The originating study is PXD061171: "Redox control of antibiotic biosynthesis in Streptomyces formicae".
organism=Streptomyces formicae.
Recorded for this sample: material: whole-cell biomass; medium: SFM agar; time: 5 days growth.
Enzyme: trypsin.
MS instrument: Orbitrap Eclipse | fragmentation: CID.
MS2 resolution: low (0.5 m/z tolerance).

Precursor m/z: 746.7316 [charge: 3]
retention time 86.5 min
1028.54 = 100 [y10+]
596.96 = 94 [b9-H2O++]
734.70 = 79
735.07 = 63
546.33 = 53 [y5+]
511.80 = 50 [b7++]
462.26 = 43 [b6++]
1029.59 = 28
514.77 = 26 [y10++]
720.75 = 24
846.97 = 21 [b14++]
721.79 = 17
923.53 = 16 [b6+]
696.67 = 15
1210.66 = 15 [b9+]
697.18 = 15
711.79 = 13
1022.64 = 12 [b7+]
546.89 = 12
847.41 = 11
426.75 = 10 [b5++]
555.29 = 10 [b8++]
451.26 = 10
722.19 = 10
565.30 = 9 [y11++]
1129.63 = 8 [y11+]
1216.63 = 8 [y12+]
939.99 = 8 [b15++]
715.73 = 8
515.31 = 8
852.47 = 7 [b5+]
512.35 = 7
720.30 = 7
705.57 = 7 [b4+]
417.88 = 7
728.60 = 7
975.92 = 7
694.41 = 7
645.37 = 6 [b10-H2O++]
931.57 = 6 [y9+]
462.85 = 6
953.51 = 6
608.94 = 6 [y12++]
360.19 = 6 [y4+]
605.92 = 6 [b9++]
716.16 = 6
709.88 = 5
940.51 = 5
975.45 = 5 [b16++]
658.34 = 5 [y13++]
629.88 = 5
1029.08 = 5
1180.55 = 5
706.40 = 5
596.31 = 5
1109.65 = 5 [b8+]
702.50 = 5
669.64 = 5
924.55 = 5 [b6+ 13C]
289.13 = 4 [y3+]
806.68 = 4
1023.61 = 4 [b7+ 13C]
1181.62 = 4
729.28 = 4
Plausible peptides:
- (tmtpro)-AIDTFAVSTPGTNIWAGRG	secure, 99%
Mods: a TMTpro tag on the N-terminus | Molecular formula: C94[13C]7H157N25[15N]2O30 | Share of listed intensity explained: 56% | Bond coverage: 10 of 18 | Organism: Streptomyces formicae | Measured neutral mass: 2237.173 Da | Residues whose order the peaks leave open: A1-T4, G11-I14, G17-G19